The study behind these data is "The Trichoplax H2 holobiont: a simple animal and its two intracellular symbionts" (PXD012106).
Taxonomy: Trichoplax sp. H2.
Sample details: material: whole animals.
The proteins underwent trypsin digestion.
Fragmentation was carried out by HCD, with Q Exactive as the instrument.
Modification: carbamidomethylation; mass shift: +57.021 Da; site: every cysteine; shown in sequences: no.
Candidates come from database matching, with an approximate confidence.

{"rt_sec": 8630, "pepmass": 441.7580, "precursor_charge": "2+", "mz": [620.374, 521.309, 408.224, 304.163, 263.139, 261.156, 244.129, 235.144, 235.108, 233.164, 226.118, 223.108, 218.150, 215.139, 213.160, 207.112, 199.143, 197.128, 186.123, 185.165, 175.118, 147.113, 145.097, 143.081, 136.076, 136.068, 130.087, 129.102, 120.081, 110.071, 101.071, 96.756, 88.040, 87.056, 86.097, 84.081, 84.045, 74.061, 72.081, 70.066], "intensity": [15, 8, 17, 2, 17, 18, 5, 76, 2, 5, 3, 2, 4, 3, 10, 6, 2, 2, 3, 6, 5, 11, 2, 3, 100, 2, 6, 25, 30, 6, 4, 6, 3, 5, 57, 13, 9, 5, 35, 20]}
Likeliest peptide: YVVLFNK
Certainty: very high
PTMs: none
Precursor error: +0.4 ppm
Share of listed intensity explained: 82%
Bond coverage: 5 of 6
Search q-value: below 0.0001
Order not fixed by the main ion series: Y1-V2
Peak assignments: 72.08 imm. V | 84.08 imm. K-NH3 | 86.10 imm. L/I | 87.06 imm. N | 120.08 imm. F | 129.10 y1-H2O | 130.09 y1-NH3 | 136.08 imm. Y | 147.11 y1 | 185.17 int VL-CO | 199.14 int VV | 213.16 int VL | 235.14 a2 | 244.13 y2-NH3 | 261.16 y2 | 263.14 b2 | 408.22 y3 | 521.31 y4 | 620.37 y5